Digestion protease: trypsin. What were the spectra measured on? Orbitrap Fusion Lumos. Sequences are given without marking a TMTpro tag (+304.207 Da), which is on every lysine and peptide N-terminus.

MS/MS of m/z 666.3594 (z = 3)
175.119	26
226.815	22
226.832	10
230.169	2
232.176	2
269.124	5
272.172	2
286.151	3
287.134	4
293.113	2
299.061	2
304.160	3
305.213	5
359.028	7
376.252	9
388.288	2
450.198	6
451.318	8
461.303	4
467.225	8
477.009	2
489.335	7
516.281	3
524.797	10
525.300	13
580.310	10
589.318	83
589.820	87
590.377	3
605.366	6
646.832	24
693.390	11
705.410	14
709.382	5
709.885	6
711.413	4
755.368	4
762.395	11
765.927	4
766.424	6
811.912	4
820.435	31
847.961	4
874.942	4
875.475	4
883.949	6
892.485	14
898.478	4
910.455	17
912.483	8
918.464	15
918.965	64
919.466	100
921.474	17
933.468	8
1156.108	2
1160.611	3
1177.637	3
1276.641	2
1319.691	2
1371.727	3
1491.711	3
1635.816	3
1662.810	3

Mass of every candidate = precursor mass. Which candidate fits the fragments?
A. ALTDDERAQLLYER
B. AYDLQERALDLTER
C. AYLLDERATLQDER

A, ALTDDERAQLLYER.

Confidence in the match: 99%
Annotation: y1 175.119; y2-H2O 286.151; y2-NH3 287.134; y2 304.160; intact tag 305.213; b1 376.252; y3-NH3 450.198; y3 467.225; b2 489.335; y8-NH3++ 516.281; y8++ 524.797; y8++ isotope 525.300; y4 580.310; y9++ 589.318; y9++ isotope 589.820; b3 590.377; y10++ 646.832; y5 693.390; b4 705.410; b10++ 709.382; b10++ isotope 709.885; b11++ 765.927; b11++ isotope 766.424; b5 820.435; y7 892.485; y9-NH3 1160.611; y9 1177.637; y12-NH3 1491.711